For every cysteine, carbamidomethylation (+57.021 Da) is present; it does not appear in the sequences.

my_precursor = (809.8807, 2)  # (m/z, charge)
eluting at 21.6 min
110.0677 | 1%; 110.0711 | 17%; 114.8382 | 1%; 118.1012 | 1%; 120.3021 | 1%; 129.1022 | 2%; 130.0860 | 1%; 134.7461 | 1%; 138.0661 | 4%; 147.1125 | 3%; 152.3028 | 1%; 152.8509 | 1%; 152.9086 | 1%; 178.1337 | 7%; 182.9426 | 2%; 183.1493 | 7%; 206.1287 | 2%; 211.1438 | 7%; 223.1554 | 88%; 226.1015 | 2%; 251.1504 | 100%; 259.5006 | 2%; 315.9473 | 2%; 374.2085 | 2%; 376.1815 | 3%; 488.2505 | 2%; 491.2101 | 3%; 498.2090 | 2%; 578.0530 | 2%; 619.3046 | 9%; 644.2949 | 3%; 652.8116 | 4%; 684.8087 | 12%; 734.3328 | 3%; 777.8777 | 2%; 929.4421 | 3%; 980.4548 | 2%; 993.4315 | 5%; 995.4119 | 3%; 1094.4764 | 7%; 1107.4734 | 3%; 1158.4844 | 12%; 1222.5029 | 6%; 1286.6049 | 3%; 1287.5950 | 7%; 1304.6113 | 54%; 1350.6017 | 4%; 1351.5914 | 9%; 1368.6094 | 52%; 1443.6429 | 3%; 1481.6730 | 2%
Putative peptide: HLPIYNM(ox)DKDNDK (confident)
PTMs: oxidation on M7
Theoretical neutral mass: 1617.7457 Da
Error: +0.7 ppm
Bonds covered: 7 of 12
Fragment annotation:
* 251.15 = b2
* 223.16 = a2
* 1304.61 = y11-CH4SO
* 1368.61 = y11
* 110.07 = H immonium
* 684.81 = y11^2
* 619.30 = y5
* 1351.59 = y11-NH3
* 1094.48 = y9-CH4SO
* 183.15 = int. LP-CO
* 211.14 = int. LP
* 1350.60 = y11-H2O
* 652.81 = y11-CH4SO^2
* 995.41 = y8
* 147.11 = y1
* 734.33 = y6
* 376.18 = y3
* 491.21 = y4
* 488.25 = int. PIYN
* 374.21 = int. PIY
* 777.88 = prec-CH4SO^2
* 498.21 = y8^2
* 129.10 = y1-H2O
* 130.09 = y1-NH3

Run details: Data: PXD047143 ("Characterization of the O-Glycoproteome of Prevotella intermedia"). The sample is from Prevotella intermedia ATCC 25611 = DSM 20706. Recorded for this sample: strain: ATCC 25611. Digestion: trypsin. Measured on Orbitrap Fusion Lumos.